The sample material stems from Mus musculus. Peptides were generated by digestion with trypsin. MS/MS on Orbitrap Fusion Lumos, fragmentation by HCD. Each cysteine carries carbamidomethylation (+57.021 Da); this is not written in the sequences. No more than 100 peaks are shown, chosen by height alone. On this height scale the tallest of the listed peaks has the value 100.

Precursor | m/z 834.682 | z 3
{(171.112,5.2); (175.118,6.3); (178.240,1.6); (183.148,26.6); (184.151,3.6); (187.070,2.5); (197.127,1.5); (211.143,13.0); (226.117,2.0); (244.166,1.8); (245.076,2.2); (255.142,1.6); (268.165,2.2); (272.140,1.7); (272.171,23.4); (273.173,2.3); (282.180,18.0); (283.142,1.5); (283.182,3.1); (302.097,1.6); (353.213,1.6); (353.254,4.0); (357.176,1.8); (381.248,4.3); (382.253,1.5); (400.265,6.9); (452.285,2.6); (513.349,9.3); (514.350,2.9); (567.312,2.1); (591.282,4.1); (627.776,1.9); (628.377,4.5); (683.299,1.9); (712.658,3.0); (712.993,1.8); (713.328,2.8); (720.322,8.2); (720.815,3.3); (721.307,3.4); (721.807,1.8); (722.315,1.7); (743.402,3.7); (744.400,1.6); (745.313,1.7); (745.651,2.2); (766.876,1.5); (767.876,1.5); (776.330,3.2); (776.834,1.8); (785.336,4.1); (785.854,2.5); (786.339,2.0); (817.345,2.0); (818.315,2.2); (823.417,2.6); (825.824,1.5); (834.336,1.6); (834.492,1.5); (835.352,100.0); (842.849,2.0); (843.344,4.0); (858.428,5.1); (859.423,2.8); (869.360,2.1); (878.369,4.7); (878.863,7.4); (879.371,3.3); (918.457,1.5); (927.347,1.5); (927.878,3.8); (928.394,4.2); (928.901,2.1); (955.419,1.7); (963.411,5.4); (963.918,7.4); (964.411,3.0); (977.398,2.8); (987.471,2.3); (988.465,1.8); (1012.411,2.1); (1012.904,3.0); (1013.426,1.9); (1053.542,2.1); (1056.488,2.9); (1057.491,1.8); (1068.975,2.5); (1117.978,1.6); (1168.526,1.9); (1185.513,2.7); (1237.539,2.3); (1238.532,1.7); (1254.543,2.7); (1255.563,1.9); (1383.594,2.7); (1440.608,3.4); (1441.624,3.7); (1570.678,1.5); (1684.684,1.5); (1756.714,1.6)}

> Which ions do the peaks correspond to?
- y2, 272.17
- internal-PIA, 282.18
- y4, 513.35
- y3, 400.27
- y1, 175.12
- b2, 171.11
- y7, 858.43
- y5, 628.38
- b4, 381.25
- a4, 353.25
- y6, 743.40
- internal-PIA isotope, 283.18
- y18-H3PO4(2+) isotope, 1012.90
- y9-H3PO4, 1056.49
- y4 isotope, 514.35
- b5, 452.29
- y8, 987.47
- y2 isotope, 273.17
- b3, 268.17
- y18-H3PO4(2+), 1012.41
- internal-PIAVAD, 567.31
- y9-H3PO4 isotope, 1057.49
- internal-AVAD, 357.18
- internal-DEG, 302.10
- y6 isotope, 744.40
- y2-NH3, 255.14
- y16-H3PO4(2+), 927.35
- y3-H2O, 382.25

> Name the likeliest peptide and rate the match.
AVPIAVADEGES(+79.97)ES(+79.97)EDDDLKPR, probability 99%

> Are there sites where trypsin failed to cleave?
There are none.

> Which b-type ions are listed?
b2, b3, b4 and b5.

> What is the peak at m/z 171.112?
Identity of m/z 171.112: b2 - the first 2 residues (AV), charge 1+.